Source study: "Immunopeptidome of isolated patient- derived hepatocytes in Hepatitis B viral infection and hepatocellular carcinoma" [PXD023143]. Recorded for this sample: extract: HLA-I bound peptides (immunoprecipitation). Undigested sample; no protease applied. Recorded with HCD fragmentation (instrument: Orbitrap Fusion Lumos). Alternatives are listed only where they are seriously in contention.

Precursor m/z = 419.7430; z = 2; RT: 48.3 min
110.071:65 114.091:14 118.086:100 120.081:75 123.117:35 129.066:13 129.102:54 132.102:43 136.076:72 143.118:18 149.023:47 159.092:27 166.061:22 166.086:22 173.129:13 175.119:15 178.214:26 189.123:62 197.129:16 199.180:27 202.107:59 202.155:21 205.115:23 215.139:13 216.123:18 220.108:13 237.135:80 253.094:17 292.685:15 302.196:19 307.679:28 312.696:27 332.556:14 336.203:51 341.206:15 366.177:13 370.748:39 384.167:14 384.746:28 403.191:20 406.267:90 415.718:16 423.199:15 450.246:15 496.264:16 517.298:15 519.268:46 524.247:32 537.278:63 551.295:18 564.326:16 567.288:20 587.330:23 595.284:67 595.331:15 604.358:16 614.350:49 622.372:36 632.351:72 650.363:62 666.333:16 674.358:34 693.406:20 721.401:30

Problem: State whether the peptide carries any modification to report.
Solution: No, none.

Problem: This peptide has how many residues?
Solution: 9 residues long.

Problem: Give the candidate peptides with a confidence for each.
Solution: VHVGGSLAV
ID confidence: almost certain, 99%

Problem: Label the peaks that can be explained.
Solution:
110.071,imm(H)
118.086,y1
189.123,y2
237.135,b2
336.203,b3
450.246,b5
519.268,b6-H2O
537.278,b6
622.372,a7
632.351,b7-H2O
650.363,b7
693.406,a8
721.401,b8

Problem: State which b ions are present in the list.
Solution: b2, b3, b5, b6, b7 and b8.